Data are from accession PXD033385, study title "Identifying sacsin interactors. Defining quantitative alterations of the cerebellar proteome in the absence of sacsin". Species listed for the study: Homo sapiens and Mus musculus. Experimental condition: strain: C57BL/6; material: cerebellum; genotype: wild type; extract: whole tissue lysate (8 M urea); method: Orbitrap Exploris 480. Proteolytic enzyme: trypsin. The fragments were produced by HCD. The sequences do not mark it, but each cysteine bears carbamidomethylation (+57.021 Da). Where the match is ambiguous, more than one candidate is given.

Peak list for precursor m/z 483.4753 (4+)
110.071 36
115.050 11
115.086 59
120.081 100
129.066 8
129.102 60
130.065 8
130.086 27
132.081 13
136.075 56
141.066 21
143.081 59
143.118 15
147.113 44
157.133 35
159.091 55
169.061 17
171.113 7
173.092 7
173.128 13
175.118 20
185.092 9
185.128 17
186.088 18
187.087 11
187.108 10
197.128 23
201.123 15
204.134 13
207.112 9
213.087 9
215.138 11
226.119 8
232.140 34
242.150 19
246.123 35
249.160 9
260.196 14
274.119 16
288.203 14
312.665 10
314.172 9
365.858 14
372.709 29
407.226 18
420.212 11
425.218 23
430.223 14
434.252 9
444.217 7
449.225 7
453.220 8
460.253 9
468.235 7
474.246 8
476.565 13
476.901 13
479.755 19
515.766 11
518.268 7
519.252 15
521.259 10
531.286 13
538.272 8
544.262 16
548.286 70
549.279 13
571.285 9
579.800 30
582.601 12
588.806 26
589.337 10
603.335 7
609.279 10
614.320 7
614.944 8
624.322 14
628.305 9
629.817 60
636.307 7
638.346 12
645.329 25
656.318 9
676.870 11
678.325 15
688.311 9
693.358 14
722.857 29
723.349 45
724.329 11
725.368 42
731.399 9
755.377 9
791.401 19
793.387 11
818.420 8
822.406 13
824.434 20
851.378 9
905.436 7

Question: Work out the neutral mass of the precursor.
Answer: Result 1929.872 Da; calc: (m/z − 1.00728) × 4.

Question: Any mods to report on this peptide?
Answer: Nope.

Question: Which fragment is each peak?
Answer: 175.118 is y1, 232.140 is y2, 372.709 is y6++, 430.223 is y7++, 479.755 is y8++, 548.286 is y9++, 365.858 is y9+++, 629.817 is y10++, 420.212 is y10+++, 722.857 is y11++, 544.262 is y13+++, 582.601 is y14+++, 186.088 is b2, 169.061 is b2-NH3, 110.071 is imm H, 136.075 is imm Y, 159.091 is imm W

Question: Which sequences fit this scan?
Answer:
#1 ANDGEWYHVDIQRDGR, probability 99%

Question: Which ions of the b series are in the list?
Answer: b2.